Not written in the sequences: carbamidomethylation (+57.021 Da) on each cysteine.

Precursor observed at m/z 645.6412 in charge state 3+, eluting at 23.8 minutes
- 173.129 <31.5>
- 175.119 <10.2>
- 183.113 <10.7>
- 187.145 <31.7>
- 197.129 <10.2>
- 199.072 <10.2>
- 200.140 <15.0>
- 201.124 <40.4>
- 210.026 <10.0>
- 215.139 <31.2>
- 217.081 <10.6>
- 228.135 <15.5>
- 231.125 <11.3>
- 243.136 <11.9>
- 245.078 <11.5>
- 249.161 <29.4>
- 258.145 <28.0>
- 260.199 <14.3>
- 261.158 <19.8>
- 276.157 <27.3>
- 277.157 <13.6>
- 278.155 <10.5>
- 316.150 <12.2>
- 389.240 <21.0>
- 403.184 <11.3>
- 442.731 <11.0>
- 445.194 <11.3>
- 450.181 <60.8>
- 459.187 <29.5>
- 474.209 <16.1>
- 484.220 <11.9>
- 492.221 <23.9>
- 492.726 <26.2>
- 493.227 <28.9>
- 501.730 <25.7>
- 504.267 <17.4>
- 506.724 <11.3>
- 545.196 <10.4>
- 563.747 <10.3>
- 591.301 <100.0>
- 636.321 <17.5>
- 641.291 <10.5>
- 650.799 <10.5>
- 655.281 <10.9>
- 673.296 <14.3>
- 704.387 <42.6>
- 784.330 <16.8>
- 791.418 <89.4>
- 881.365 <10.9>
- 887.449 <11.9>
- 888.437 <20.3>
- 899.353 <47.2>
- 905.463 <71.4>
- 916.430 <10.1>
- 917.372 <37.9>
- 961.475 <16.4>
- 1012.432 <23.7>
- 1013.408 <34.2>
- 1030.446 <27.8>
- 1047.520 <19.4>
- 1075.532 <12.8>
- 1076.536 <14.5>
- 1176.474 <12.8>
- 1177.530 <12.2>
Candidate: EDKHYEDINSLSDIEK
Chance of being right: 99%
Modifications: none; Monoisotopic mass: 1933.8905 Da; Error: +5.8 ppm; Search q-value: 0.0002
Ion assignments:
276.157 → y2+
389.240 → y3+
504.267 → y4+
591.301 → y5+
704.387 → y6+
791.418 → y7+
905.463 → y8+
245.078 → b2+
673.296 → b5+
917.372 → b7+
459.187 → b7++
1030.446 → b8+
258.145 → y2-H2O+
887.449 → y8-H2O+
888.437 → y8-NH3+
492.221 → b4-H2O+
655.281 → b5-H2O+
784.330 → b6-H2O+
899.353 → b7-H2O+
450.181 → b7-H2O++
1012.432 → b8-H2O+
506.724 → b8-H2O++
563.747 → b9-H2O++
217.081 → a2+
173.129 → SL-CO internal
183.113 → SL-H2O internal
200.140 → IN-CO internal
201.124 → SL internal
215.139 → IE-CO internal
228.135 → IN internal
243.136 → IE internal
316.150 → LSD internal
403.184 → SLSD internal
445.194 → SDIE internal

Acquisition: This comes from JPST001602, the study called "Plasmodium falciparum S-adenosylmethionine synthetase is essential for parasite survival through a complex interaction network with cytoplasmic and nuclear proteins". Conditions of this sample: organism: Plasmodium falciparum; strain: NF54; extract: streptavidin pull-down of biotinylated proteins; method: nanoLC-MS/MS Orbitrap Exploris 480 DDA positive mode. The peptides result from digestion with trypsin. Method used for fragmentation: HCD.